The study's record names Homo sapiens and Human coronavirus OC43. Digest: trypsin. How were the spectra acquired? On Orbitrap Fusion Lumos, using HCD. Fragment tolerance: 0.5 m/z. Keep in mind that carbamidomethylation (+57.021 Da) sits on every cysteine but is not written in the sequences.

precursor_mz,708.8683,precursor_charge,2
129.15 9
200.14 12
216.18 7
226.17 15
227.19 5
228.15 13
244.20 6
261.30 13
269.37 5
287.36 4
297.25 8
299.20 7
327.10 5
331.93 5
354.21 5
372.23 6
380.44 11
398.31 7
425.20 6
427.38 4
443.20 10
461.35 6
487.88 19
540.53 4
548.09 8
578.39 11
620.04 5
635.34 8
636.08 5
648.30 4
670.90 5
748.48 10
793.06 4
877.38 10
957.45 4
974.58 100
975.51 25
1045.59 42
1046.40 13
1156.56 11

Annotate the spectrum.
y9	974.58
y10	1045.59
y9+i	975.51
y9^2	487.88
b3-H2O	226.17
y10+i	1046.40
y11-H2O^2	578.39
y11-NH3	1156.56
b5	443.20
y7	748.48
y8	877.38
y1-H2O	129.15
y6	635.34
a3	216.18
b5-H2O	425.20
y4	461.35
b3	244.20
b4	372.23
b4-H2O	354.21
y9-NH3	957.45

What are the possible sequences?
* GSVQAPEISSNSIK | 99%

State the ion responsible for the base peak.
The peak at m/z 974.58 is y9: the last 9 residues (PEISSNSIK), charge 1+.

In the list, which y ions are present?
y4, y6, y7, y8, y9 and y10.